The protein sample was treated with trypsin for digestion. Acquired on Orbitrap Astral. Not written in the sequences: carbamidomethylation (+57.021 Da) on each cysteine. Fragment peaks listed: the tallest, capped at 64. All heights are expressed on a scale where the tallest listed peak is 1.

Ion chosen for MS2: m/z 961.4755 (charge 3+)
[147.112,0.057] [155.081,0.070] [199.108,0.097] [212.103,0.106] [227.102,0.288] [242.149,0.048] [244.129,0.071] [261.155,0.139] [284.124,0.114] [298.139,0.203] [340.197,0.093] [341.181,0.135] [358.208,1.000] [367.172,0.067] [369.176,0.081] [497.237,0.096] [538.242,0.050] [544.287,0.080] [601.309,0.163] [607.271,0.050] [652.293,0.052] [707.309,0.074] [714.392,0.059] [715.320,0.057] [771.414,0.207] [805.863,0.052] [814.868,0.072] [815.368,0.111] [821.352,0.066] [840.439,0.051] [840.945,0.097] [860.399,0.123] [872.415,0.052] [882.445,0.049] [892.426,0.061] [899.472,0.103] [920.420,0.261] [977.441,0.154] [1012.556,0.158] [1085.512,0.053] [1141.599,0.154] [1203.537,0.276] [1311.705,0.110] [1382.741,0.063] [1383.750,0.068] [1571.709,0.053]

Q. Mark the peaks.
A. 147.112 is y1+ +K | 261.155 is y2+ +N | 358.208 is y3+ +P | 544.287 is y4+ +W | 601.309 is y5+ +G | 714.392 is y6+ +L | 771.414 is y7+ +G | 899.472 is y8+ +Q | 1012.556 is y9+ +L | 1141.599 is y10+ +E | 1311.705 is y12+ +GL | 1382.741 is y13+ +A | 840.439 is y16++ +PEA | 367.172 is b4+ | 707.309 is b8+ | 821.352 is b9+ +N | 920.420 is b10+ +V | 977.441 is b11+ +G | 1203.537 is b13+ +PE | 715.320 is b15++ +PE | 1571.709 is b17+ +AA | 814.868 is b18++ +G | 244.129 is y2-NH3+ | 340.197 is y3-H2O+ | 341.181 is y3-NH3+ | 882.445 is y8-NH3+ | 805.863 is b18-H2O++ | 892.426 is a10+ | 155.081 is internal GP | 199.108 is internal PE-CO | 212.103 is internal PN | 227.102 is internal PE | 242.149 is internal LQ | 284.124 is internal PAD | 298.139 is internal PEA | 369.176 is internal PEAA | 497.237 is internal PADNV | 815.368 is b18++ isotope | 840.945 is y16++ isotope | 1383.750 is y13+ isotope

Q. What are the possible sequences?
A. {"THGAGPADNVGPEPEAAGLELQGLGWPNK": 0.99}

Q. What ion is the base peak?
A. The signal at m/z 358.208 corresponds to y3+, namely the last 3 residues (PNK), charge 1+.

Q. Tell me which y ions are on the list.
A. y1, y2, y3, y4, y5, y6, y7, y8, y9, y10, y12, y13 and y16.